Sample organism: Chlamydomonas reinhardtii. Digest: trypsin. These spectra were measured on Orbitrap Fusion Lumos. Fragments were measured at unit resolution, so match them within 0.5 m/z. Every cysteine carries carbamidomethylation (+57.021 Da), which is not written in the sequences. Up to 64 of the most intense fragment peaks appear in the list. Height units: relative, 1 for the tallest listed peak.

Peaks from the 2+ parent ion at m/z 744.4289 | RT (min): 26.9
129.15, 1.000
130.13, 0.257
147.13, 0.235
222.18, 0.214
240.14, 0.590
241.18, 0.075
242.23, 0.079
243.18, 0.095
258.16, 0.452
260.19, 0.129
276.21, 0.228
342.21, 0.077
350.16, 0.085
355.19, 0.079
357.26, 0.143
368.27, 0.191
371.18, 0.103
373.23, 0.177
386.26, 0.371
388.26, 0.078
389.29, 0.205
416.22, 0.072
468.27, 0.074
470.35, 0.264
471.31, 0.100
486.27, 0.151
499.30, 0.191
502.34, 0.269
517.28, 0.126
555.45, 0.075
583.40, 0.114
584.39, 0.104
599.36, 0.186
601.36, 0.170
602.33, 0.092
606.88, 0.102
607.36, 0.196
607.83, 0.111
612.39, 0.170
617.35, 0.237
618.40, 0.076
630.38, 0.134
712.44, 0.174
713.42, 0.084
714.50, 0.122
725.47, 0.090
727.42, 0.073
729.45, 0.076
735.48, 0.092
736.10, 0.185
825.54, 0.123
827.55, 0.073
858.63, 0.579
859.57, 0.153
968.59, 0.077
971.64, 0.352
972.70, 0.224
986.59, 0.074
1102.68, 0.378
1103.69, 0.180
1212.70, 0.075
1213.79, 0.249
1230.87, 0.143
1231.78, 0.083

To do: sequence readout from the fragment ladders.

For the precursor at m/z 744.4289 in charge state 2+, the neutral mass is 1486.843 Da.

y fragments, read from the C-terminus, starting with one water and one proton (19.018):
y1 147.13: +128.11 = K/Q
y2 276.21: +129.08 = E
y3 389.29: +113.08 = L/I
y4 502.34: +113.05 = L/I
y5 617.35: +115.01 = D
y7 858.63: +241.28 = a gap (could be K/Q + L/I, in either order)
y8 971.64: +113.01 = L/I
y9 1102.68: +131.04 = M
y10 1230.87: +128.19 = K/Q
Whole peptide (MH+) minus the last y ion: 256.98 = a gap (could be A + W, or C(+57.02) + P, or E + K/Q, or R + T, in either order)

b ions: N-terminus first, starting mass one proton (1.007):
b2 258.16: +257.15 = a gap (could be A + W, or C(+57.02) + P, or E + K/Q, or R + T, in either order)
b3 386.26: +128.10 = K/Q
b4 517.28: +131.02 = M
b5 630.38: +113.10 = L/I
b? 986.59: +356.21 = an unassigned stretch

Partial sequence: [gap 257.15](K/Q)ML[gap 241.28]DLLE(K/Q). L is written for L/I.

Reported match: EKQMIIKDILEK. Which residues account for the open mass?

EK accounts for the 257.15 gap (calc. 257.138).
IK accounts for the 241.28 gap (calc. 241.179).
Calculated mass 1486.843 Da; observed 1486.843 Da.

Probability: 0.99
Annotated peaks: 147.13 y1; 276.21 y2; 389.29 y3; 502.34 y4; 617.35 y5; 373.23 y6²⁺; 858.63 y7; 971.64 y8; 486.27 y8²⁺; 1102.68 y9; 1230.87 y10; 258.16 b2; 386.26 b3; 517.28 b4; 630.38 b5; 986.59 b8; 129.15 y1-H2O; 371.18 y3-H2O; 599.36 y5-H2O; 727.42 y6-H2O; 240.14 b2-H2O; 368.27 b3-H2O; 499.30 b4-H2O; 612.39 b5-H2O; 725.47 b6-H2O; 968.59 b8-H2O; 606.88 b10²⁺ or y10-H2O²⁺; 735.48 p-H2O²⁺; 618.40 y5 iso1; 859.57 y7 iso1; 972.70 y8 iso1; 1103.69 y9 iso1; 1231.78 y10 iso1